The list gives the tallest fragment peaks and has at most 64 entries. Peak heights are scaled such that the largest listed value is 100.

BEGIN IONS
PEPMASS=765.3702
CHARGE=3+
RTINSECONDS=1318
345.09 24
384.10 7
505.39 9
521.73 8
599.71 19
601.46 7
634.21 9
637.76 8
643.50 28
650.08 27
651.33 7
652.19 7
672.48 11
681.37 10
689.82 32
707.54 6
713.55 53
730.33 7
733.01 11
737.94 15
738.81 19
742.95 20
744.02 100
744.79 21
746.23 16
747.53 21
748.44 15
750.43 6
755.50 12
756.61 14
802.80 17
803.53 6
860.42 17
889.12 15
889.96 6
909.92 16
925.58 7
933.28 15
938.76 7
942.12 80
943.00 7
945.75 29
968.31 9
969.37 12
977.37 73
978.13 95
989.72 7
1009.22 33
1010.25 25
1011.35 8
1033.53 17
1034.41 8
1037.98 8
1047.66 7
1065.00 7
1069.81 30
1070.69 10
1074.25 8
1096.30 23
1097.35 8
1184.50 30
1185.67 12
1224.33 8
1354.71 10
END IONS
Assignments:
1009.22  y9
505.39  y9++
1096.30  y10
681.37  y12++
802.80  y14++
860.42  y15++
942.12  y16++
977.37  y17++
652.19  y17+++
689.82  y18+++
1069.81  y19++
713.55  y19+++
599.71  b11++
643.50  b12++
756.61  b14++
750.43  y13-H2O++
747.53  b14-H2O++
672.48  y12-H2O++ or b7-H2O
1010.25  y9 isotope
1097.35  y10 isotope
Interpretation: GVAIAYDSRHQSPEFAM(+15.99)EAAK
Confidence in the match: almost certain
Formula: C99H152N28O33S | Monoisotopic mass: 2293.0797 Da | Precursor mass error: +3.9 ppm | Share of listed intensity explained: 42% | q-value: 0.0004 | Source protein: Phosphoglucomutase (C8U37_106131, A0A2T5IMG8) | Residues: 87-107 | Observed mass: 2293.089 Da | Order not shown by the fragments: G1-V2, S8-R9, H10-Q11, P13-E14, F15-K21

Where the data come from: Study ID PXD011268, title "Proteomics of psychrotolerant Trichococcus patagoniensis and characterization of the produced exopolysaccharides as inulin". The sample was taken from Trichococcus patagoniensis. Sample details: strain: DSM 18806T; material: cells; treatment: growth at 0 °C; extract: French press lysate, in-gel tryptic digest; fraction: gel slice b. Enzyme: trypsin. The fragmentation method was CID, and the measurements were made on LTQ Orbitrap. MS2 resolution: low (0.5 m/z tolerance).